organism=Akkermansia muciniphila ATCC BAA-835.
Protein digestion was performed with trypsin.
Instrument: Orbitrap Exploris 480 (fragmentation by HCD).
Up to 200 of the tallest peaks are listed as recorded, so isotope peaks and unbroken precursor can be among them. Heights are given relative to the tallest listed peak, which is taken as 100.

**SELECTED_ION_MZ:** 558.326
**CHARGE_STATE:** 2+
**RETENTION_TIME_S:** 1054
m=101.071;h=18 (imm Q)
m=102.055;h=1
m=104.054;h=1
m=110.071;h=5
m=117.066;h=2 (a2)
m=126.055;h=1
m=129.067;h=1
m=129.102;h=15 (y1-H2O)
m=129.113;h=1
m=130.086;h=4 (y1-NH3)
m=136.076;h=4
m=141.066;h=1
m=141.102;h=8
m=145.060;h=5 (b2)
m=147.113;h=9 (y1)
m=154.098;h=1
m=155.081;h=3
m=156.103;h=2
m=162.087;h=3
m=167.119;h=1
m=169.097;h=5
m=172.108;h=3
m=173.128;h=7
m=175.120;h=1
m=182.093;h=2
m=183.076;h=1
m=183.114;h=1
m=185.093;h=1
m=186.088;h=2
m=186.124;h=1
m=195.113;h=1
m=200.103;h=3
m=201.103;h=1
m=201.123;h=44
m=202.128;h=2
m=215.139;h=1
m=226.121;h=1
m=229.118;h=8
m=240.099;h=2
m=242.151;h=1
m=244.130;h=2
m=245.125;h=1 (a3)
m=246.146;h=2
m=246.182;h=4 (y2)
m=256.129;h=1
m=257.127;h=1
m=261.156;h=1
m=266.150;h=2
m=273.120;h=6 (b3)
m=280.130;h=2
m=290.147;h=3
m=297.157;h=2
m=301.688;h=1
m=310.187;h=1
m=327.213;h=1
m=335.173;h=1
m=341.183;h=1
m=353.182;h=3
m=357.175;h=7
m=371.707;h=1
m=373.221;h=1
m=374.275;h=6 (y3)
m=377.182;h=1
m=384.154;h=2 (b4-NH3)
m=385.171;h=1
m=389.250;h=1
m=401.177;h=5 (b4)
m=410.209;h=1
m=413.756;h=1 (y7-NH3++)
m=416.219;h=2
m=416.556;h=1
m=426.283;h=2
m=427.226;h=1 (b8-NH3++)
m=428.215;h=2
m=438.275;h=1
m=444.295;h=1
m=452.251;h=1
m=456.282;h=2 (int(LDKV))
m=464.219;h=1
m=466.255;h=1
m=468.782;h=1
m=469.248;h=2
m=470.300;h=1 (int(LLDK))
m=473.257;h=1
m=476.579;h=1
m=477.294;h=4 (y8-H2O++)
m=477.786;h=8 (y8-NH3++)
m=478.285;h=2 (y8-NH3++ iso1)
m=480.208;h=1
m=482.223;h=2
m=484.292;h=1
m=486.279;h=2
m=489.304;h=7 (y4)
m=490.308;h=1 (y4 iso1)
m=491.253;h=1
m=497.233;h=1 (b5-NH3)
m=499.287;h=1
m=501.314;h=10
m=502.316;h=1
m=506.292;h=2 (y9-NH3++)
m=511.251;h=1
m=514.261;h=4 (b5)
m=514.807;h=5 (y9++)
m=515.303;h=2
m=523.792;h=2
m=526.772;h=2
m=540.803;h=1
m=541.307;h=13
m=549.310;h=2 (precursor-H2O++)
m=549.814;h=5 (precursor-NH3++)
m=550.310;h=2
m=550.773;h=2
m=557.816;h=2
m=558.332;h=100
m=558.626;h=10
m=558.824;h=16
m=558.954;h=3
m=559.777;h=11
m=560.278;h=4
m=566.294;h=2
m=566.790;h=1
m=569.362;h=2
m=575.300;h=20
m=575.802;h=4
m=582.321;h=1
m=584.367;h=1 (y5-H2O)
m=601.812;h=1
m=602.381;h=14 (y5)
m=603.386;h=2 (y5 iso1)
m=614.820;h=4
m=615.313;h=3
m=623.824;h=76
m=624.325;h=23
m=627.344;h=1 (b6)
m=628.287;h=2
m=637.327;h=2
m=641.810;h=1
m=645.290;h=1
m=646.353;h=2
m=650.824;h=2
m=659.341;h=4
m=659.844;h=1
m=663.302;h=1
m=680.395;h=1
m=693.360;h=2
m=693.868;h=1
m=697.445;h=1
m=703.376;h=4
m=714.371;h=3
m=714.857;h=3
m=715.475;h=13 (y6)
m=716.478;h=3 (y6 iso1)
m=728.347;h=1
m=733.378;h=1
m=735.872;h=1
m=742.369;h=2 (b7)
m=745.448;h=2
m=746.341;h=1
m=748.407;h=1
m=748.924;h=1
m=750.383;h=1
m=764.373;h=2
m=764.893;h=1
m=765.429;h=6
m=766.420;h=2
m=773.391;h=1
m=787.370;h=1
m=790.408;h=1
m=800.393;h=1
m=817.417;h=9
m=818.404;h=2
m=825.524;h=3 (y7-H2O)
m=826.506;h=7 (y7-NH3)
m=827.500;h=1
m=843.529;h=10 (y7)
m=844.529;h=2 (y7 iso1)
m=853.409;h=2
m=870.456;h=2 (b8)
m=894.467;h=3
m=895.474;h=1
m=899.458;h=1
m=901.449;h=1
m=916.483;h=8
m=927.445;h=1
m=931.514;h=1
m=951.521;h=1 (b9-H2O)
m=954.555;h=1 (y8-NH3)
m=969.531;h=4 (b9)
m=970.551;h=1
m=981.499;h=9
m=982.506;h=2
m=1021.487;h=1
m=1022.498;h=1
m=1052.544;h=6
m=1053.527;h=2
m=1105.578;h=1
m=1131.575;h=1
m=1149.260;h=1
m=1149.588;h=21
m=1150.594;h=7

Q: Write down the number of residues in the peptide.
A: Residues: 10.

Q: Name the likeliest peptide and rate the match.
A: SGQQLLDKVK
Estimated confidence: firm, 99%